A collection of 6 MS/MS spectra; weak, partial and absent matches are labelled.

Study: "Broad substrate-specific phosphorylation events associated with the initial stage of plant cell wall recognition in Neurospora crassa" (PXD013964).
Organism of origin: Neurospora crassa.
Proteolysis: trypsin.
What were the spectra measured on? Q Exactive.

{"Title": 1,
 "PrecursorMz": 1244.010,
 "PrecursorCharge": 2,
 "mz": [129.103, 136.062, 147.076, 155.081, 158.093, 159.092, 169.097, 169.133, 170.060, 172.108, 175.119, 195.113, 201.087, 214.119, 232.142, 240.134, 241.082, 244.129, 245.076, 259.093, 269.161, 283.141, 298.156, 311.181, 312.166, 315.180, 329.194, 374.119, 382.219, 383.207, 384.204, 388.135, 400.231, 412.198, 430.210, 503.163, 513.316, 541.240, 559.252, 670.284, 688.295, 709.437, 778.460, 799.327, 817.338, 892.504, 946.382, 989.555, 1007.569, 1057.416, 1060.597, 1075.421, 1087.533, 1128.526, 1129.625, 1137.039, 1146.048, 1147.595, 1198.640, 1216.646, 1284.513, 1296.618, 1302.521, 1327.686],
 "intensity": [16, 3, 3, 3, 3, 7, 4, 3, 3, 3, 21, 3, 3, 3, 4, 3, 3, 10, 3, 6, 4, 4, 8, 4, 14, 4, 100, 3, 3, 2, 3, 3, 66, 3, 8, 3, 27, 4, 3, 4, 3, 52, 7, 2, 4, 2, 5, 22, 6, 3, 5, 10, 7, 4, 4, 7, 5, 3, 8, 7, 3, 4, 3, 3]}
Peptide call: KWDEEEEESS[+79.9663]APNS[+79.9663]PVLAPGR
Probability correct: 65%
Other contenders: KWDEEEEES[+79.9663]SAPNS[+79.9663]PVLAPGR (30%)
Organism: Neurospora crassa
Annotated peaks, taking the likeliest candidate: 155.081 -> internal PG, 158.093 -> y1-NH3, 159.092 -> imm W, 169.097 -> internal AP, 175.119 -> y1, 232.142 -> y2, 241.082 -> internal EE-H2O, 245.076 -> internal DE, 259.093 -> internal EE, 283.141 -> internal APN, 298.156 -> b2-NH3, 311.181 -> y3-H2O, 312.166 -> y3-NH3, 315.180 -> b2, 329.194 -> y3, 374.119 -> internal DEE, 382.219 -> y4-H2O, 383.207 -> y4-NH3, 388.135 -> internal EEE, 400.231 -> y4, 412.198 -> b3-H2O, 430.210 -> b3, 503.163 -> internal DEEE, 513.316 -> y5, 541.240 -> b4-H2O, 559.252 -> b4, 670.284 -> b5-H2O, 688.295 -> b5, 709.437 -> y7, 778.460 -> y8-H3PO4, 799.327 -> b6-H2O, 817.338 -> b6, 892.504 -> y9-H3PO4, 946.382 -> b7, 989.555 -> y10-H3PO4, 1057.416 -> b8-H2O, 1060.597 -> y11-H3PO4, 1075.421 -> b8, 1087.533 -> y10, 1302.521 -> b11-H3PO4

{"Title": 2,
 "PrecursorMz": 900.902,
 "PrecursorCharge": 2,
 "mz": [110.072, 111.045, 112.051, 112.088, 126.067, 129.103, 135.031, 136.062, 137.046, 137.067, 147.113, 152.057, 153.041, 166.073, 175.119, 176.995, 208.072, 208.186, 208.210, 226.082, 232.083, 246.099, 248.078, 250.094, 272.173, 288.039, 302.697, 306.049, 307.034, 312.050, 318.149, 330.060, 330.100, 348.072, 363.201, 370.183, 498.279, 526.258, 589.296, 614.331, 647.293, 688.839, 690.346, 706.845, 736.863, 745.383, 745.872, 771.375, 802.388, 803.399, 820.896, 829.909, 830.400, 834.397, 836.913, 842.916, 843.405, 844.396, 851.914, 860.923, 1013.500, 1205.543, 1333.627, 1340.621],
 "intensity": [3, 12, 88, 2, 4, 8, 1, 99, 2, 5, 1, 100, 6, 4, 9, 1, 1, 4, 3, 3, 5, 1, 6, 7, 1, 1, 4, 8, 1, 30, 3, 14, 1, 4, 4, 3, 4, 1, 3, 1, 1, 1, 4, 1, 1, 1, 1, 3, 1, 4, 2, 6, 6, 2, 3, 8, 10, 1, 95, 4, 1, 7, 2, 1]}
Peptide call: S[+79.9663]GSRKPMTGETPETSR
Probability correct: 55%
Other contenders: SGS[+79.9663]RKPMTGETPETSR (35%)
Organism: Neurospora crassa
Annotated peaks, taking the likeliest candidate: 112.088 -> imm R-NH3, 175.119 -> y1, 363.201 -> y3, 370.183 -> b4-H3PO4, 498.279 -> b5-H3PO4, 589.296 -> y5, 690.346 -> y6, 736.863 -> y13-NH3 2+, 745.383 -> y13 2+, 851.914 -> parent-H3PO4 2+, 1013.500 -> b10-H3PO4, 1205.543 -> y11, 1333.627 -> y12, 1340.621 -> b13-H3PO4

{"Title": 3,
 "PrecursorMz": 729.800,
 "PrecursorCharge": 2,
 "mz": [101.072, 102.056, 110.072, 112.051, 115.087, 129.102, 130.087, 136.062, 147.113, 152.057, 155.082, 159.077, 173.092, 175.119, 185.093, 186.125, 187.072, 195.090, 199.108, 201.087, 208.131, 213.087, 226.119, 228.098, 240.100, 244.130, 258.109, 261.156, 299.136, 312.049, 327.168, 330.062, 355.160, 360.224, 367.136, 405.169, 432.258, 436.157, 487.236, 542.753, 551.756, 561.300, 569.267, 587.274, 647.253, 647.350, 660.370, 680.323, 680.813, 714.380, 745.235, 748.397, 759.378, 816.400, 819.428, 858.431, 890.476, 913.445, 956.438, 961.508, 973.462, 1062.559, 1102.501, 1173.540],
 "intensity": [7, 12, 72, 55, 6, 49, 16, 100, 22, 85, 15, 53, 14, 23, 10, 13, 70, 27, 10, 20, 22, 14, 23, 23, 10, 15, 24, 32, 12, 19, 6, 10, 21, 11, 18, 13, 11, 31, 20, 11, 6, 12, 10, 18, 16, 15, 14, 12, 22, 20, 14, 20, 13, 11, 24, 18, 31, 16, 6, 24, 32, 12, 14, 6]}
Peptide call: HGGDS[+79.9663]PNPEQVNK
Probability correct: 99%
Other contenders: none
Organism: Neurospora crassa
Annotated peaks: 101.072 -> imm Q, 102.056 -> imm E, 110.072 -> imm H, 129.102 -> y1-H2O, 130.087 -> y1-NH3, 147.113 -> y1, 195.090 -> b2, 244.130 -> y2-NH3, 261.156 -> y2, 355.160 -> internal PEQ, 360.224 -> y3, 367.136 -> b4, 436.157 -> b5-H3PO4, 647.253 -> b7-H3PO4, 680.813 -> parent-H3PO4 2+, 714.380 -> y6, 745.235 -> b7

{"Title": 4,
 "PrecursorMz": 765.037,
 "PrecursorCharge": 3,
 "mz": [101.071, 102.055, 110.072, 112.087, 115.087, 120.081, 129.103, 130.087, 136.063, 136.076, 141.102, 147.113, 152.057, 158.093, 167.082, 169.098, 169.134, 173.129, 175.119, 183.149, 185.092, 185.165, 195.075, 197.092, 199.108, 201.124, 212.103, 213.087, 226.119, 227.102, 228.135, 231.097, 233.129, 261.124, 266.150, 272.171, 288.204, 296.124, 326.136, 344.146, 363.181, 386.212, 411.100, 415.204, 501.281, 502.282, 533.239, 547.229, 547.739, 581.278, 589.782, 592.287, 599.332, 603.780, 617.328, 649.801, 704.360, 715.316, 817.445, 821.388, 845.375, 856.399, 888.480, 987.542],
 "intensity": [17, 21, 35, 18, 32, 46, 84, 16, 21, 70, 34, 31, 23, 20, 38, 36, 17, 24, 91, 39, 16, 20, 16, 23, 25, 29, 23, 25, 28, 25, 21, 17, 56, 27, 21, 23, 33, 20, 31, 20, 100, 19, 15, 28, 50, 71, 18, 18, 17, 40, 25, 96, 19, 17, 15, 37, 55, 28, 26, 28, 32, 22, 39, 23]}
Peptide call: [+42.0106]-ATELTTGT[+79.9663]PLADALNNAIQEK
Probability correct: 30%
Other contenders: [+42.0106]-ATELT[+79.9663]TGTPLADALNNAIQEK (10%); [+42.0106]-ATELTT[+79.9663]GTPLADALNNAIQEK (5%)
Annotated peaks, taking the likeliest candidate: 101.071 -> imm Q, 102.055 -> imm E, 129.103 -> y1-H2O, 130.087 -> y1-NH3, 147.113 -> y1, 197.092 -> b2-H2O, 326.136 -> b3-H2O, 344.146 -> b3

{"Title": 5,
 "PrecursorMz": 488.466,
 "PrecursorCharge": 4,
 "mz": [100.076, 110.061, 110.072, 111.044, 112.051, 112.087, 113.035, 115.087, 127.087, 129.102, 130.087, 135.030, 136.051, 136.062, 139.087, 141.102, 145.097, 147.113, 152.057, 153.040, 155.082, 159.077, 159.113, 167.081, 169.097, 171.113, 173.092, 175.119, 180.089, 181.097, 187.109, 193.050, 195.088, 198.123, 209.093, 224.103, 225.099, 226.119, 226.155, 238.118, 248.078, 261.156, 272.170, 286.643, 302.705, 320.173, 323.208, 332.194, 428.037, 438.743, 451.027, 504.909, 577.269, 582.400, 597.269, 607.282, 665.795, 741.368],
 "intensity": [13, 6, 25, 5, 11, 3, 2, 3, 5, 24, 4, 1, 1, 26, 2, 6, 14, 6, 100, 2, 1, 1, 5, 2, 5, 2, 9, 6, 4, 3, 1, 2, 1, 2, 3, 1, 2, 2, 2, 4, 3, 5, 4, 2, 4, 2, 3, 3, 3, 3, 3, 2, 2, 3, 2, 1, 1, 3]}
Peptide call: ATPAS[+79.9663]LHGEEHTNGHANK
Probability correct: 70%
Other contenders: AT[+79.9663]PASLHGEEHTNGHANK (20%)
Organism: Neurospora crassa
Annotated peaks, taking the likeliest candidate: 110.072 -> imm H, 129.102 -> y1-H2O, 130.087 -> y1-NH3, 145.097 -> a2, 147.113 -> y1, 155.082 -> b2-H2O, 173.092 -> b2, 261.156 -> y2, 332.194 -> y3, 597.269 -> y11 2+, 607.282 -> b12-H3PO4 2+, 665.795 -> y12 2+, 741.368 -> y7

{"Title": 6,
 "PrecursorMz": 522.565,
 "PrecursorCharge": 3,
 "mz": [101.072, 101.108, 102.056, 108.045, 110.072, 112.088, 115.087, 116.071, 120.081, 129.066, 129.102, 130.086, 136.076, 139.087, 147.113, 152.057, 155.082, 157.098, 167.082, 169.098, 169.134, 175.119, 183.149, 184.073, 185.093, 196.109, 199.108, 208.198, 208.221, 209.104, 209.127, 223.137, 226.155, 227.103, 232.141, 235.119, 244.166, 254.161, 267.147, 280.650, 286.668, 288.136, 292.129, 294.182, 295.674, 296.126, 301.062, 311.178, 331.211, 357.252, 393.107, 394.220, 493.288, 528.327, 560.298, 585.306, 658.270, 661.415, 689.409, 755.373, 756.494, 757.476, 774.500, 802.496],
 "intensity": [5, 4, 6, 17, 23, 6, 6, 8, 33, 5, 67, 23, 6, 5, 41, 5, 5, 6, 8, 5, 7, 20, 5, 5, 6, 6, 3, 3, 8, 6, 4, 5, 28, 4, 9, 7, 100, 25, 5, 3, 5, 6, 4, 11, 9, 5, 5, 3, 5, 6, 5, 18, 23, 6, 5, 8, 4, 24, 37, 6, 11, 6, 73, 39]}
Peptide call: RPGT[+79.9663]PSASM[+15.9949]SGFFK
Probability correct: 75%
Other contenders: RPGTPSAS[+79.9663]M[+15.9949]SGFFK (5%); RPGTPS[+79.9663]ASM[+15.9949]SGFFK (5%)
Organism: Neurospora crassa
Annotated peaks, taking the likeliest candidate: 101.108 -> imm K, 112.088 -> imm R-NH3, 120.081 -> imm F, 129.102 -> y1-H2O, 130.086 -> y1-NH3, 147.113 -> y1, 254.161 -> b2, 294.182 -> y2, 311.178 -> b3, 394.220 -> b4-H3PO4, 585.306 -> y5, 658.270 -> b6-H2O, 755.373 -> y7-CH4SO